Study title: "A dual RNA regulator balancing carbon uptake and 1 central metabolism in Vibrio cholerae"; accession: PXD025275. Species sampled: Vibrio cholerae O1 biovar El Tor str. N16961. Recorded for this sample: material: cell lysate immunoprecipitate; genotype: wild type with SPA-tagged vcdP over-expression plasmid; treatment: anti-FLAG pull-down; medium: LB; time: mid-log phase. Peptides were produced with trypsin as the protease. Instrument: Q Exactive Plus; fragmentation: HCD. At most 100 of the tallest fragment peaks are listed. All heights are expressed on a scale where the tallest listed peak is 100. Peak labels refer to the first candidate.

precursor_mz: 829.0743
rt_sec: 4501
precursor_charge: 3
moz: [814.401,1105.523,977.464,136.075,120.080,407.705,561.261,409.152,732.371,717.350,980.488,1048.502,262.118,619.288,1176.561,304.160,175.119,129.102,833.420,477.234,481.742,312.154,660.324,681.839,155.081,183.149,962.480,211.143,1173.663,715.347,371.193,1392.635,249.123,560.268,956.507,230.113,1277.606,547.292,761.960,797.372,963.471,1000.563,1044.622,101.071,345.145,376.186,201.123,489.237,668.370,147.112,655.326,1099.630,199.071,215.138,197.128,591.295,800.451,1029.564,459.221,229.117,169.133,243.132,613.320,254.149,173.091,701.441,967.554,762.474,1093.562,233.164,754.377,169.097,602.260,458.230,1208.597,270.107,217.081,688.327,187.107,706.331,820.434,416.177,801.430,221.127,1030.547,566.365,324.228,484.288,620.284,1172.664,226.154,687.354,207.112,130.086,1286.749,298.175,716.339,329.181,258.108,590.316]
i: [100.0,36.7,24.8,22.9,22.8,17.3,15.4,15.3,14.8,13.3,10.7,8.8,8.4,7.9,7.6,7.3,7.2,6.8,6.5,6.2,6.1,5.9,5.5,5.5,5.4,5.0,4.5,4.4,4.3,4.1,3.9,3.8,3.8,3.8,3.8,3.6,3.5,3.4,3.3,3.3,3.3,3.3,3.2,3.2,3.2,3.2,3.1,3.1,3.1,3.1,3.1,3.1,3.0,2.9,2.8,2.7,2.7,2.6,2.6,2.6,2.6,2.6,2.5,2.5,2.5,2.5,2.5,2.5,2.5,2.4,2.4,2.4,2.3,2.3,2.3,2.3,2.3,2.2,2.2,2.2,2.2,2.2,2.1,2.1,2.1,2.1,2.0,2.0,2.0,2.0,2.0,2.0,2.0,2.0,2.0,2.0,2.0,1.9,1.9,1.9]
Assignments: imm(F) = 120.080, imm(Y) = 136.075, internal-PG = 155.081, internal-TA = 173.091, y(1) = 175.119, internal-PI-28 = 183.149, internal-IT-18 = 197.128, internal-DT-18 = 199.071, internal-ID-28 = 201.123, internal-PI = 211.143, internal-IT = 215.138, internal-DT = 217.081, internal-TF-28 = 221.127, internal-ID = 229.117, internal-TAG = 230.113, internal-TF = 249.123, internal-PGV = 254.149, internal-GAE = 258.108, b(2) = 262.118, y(2) = 304.160, internal-PII = 324.228, internal-FID = 376.186, y(8)^2 = 407.705, b(3) = 409.152, y(3)-17 = 416.177, internal-TFID = 477.234, y(9)^2 = 489.237, y(5) = 561.261, a(5) = 591.295, b(5)-17 = 602.260, b(5) = 619.288, y(6) = 660.324, b(6)-64 = 668.370, b(6)-17 = 715.347, y(7) = 717.350, b(6) = 732.371, y(8)-17 = 797.372, y(8) = 814.401, b(7) = 833.420, b(8)-18 = 962.480, y(9) = 977.464, b(8) = 980.488, y(10) = 1048.502, b(9) = 1093.562, y(11) = 1105.523, y(12) = 1176.561, b(10) = 1208.597, y(13) = 1277.606, y(14) = 1392.635
Possible identities:
  FNM(+15.99)PIITFIDTAGAYPGVGAEER | 99%
Formula: C112H169N27O35S
Calculated monoisotopic mass: 2484.1995 Da
Precursor error: +0.6 ppm
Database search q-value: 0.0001
Protein match: Acetyl-coenzyme A carboxylase carboxyl transferase subunit alpha (accA, Q9KPW8)
Protein positions: 153-175
Taxon: Vibrio cholerae
Measured neutral mass: 2484.201 Da
Stretches of unproven order: F1-N2, P4-I5, G19-E21